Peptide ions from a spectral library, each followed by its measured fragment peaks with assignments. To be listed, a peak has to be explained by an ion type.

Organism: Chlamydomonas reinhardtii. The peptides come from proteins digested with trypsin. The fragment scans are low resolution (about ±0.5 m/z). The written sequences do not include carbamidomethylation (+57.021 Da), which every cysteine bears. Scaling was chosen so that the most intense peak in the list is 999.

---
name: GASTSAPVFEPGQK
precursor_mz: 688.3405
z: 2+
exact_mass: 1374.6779
mz: [299.2, 386.2, 404.3, 429.3, 430.2, 457.2, 475.3, 476.2, 558.4, 653.3, 679.2, 705.4, 706.5, 901.6, 902.5, 929.5, 930.6, 947.5, 948.5, 972.6, 973.5, 1059.6, 1060.7]
abundance: [32, 41, 31, 246, 40, 172, 164, 35, 86, 74, 247, 88, 37, 999, 356, 70, 34, 107, 54, 143, 76, 69, 52]
annotation: ["b4-H2O", "b5-H2O", "b5", "y4", "y4 iso1", "b6-H2O", "b6", "b6 iso1", "y5", "b8-H2O", "prec-H2O++", "y6", "y6 iso1", "y8", "y8 iso1", "b10-H2O", "b10-H2O iso1", "b10", "b10 iso1", "y9", "y9 iso1", "y10", "y10 iso1"]
Probability: 99%

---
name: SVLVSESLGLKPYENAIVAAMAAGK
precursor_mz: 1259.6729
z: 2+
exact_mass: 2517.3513
mz: [619.4, 718.4, 854.6, 872.6, 952.9, 967.6, 985.7, 1016.7, 1060.8, 1085.7, 1216.2, 1388.9, 1405.8, 1406.9, 1502.9, 1533.9, 1534.9, 1704.0, 1705.0, 1801.0, 1802.0, 1900.2, 1901.2]
abundance: [113, 60, 97, 63, 106, 98, 138, 74, 136, 65, 205, 68, 999, 833, 105, 482, 272, 243, 237, 97, 75, 73, 71]
annotation: ["y7", "y8", "b9-H2O", "b9", "y19++", "b10-H2O", "b10", "y11", "y21++", "a11", "y24++", "y14-NH3", "y14", "y14 iso1", "b14", "y15", "y15 iso1", "y17", "y17 iso1", "b17", "b17 iso1", "b18", "b18 iso1"]
Probability: 99%

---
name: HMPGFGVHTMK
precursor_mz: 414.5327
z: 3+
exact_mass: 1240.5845
mz: [129.1, 147.1, 241.1, 258.7, 269.1, 278.2, 308.3, 314.3, 336.8, 379.2, 380.2, 408.8, 423.2, 424.2, 432.4, 478.4, 482.9, 487.5, 498.3, 516.3, 517.3, 548.5, 552.8, 570.4, 571.3, 615.4, 616.4, 627.3, 628.3, 672.4, 673.4, 726.4, 727.4]
abundance: [28, 41, 48, 104, 333, 26, 42, 31, 90, 82, 16, 209, 85, 26, 75, 114, 135, 999, 25, 128, 37, 97, 119, 34, 12, 32, 12, 103, 41, 79, 35, 54, 17]
annotation: ["y1-H2O", "y1", "a2", "y4++", "b2", "y2", "y5++", "b6++", "y6++", "y3", "y3 iso1", "prec-H2O+++", "b4", "b4 iso1", "b8++", "y9-H2O++", "b9++", "y9++", "y4-H2O", "y4", "y4 iso1", "b10++", "y10++", "b5", "b5 iso1", "y5", "y5 iso1", "b6", "b6 iso1", "y6", "y6 iso1", "b7", "b7 iso1"]
Probability: 99%